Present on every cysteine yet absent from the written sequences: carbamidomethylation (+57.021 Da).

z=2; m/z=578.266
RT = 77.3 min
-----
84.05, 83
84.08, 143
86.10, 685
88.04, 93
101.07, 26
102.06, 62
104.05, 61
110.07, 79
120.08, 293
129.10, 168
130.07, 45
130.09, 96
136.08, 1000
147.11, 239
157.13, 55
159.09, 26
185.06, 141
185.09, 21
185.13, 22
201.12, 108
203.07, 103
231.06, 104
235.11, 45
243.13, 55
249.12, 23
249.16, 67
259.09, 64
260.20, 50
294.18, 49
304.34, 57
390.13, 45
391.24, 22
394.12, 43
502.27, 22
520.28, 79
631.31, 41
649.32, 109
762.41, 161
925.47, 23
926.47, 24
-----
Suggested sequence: DDYLEEMIK
P(correct): 99%
Alternatives: none close
Mods: none
Monoisotopic mass: 1154.5165 Da
Share of listed intensity explained: 77%
Bonds covered: 7 of 8
Order not shown by the fragments: none
Assignments:
136.08 → immonium Y
86.10 → immonium L/I
147.11 → y1
129.10 → y1-H2O
762.41 → y6
84.08 → immonium K-NH3
649.32 → y5
231.06 → b2
203.07 → a2
130.09 → y1-NH3
88.04 → a1
84.05 → immonium E-H2O
520.28 → y4
259.09 → internal EE
102.06 → immonium E
104.05 → immonium M
243.13 → internal LE
260.20 → y2
390.13 → internal EEM
394.12 → b3
631.31 → y5-H2O
926.47 → y7 13C
925.47 → y7
502.27 → y4-H2O
391.24 → y3

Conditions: Protease: trypsin. Note that the instrument was Q Exactive.